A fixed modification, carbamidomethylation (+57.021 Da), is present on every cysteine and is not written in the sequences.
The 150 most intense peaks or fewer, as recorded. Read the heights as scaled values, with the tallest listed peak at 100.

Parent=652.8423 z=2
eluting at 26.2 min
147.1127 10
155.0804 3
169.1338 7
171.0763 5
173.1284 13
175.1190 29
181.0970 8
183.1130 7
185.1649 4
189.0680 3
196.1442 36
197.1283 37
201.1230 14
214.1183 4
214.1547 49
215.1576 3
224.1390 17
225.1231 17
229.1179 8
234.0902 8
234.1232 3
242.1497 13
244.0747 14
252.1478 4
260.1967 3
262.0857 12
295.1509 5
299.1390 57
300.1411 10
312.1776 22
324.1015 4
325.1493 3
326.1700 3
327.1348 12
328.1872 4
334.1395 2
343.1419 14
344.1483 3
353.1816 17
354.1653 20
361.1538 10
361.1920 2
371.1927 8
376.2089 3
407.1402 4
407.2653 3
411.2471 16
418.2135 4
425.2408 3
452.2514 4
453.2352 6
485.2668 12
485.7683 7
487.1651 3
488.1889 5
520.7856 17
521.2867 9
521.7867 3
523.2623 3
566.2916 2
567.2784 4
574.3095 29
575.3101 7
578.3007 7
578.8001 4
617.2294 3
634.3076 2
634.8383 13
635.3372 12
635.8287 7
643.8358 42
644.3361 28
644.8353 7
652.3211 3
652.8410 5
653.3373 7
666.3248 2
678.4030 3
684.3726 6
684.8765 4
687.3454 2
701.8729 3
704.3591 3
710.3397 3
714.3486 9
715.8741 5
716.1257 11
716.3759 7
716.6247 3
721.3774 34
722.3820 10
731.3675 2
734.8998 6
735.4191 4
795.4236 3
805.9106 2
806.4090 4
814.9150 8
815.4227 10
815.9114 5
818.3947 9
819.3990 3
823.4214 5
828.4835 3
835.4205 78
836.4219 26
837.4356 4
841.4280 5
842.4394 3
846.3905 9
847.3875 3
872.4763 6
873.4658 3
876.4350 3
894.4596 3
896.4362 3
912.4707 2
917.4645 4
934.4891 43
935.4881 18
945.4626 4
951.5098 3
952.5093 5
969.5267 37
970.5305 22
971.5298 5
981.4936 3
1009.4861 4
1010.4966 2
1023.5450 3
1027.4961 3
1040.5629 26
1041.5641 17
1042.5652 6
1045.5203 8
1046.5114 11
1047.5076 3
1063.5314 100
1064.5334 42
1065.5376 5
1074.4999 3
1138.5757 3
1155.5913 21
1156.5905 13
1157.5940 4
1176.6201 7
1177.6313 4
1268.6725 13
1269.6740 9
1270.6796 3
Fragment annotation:
* 175.1190 = y1
* 201.1230 = internal-EV-CO
* 214.1183 = internal-VN
* 214.1547 = a2
* 215.1576 = a2 isotope
* 224.1390 = b2-H2O
* 225.1231 = b2-NH3
* 229.1179 = internal-EV
* 242.1497 = b2
* 295.1509 = y2-NH3
* 312.1776 = y2
* 353.1816 = b3-H2O
* 354.1653 = b3-NH3
* 361.1920 = y5++
* 371.1927 = b3
* 411.2471 = y3
* 418.2135 = y6++
* 452.2514 = b4-H2O
* 453.2352 = b4-NH3
* 523.2623 = y8-H2O++
* 566.2916 = b5-H2O
* 567.2784 = b5-NH3
* 574.3095 = y4
* 575.3101 = y4 isotope
* 643.8358 = prec-H2O++
* 644.3361 = prec-H2O++ isotope
* 644.8353 = prec-H2O++ 2nd isotope
* 652.8410 = prec++
* 653.3373 = prec++ isotope
* 714.3486 = b6-NH3
* 721.3774 = y5
* 722.3820 = y5 isotope
* 731.3675 = b6
* 818.3947 = y6-NH3
* 819.3990 = y6-NH3 isotope
* 835.4205 = y6
* 836.4219 = y6 isotope
* 917.4645 = y7-NH3
* 934.4891 = y7
* 935.4881 = y7 isotope
* 1045.5203 = y8-H2O
* 1046.5114 = y8-NH3
* 1047.5076 = y8-NH3 isotope
* 1063.5314 = y8
* 1064.5334 = y8 isotope
* 1065.5376 = y8 2nd isotope
* 1176.6201 = y9
* 1177.6313 = y9 isotope
Leading candidate: QIEVNFYVHR (confidence 99%)
Molecular formula: C60H89N17O16
Theoretical neutral mass: 1303.6673 Da
Mass error: +2.1 ppm
Explained intensity: 51%
Bond coverage: 9 of 9
Stretches of unproven order: none

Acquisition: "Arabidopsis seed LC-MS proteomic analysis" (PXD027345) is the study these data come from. The origin of the sample is Arabidopsis thaliana. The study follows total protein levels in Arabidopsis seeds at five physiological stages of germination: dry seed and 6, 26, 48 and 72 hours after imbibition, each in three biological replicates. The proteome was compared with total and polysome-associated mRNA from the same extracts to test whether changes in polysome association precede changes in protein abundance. The sample: strain: Columbia-0; material: germinating seeds; genotype: wild type; extract: total protein, chloroform/methanol precipitation, tryptic digest. The protease here was trypsin. The measurements used Q Exactive HF as the mass spectrometer and HCD for fragmentation.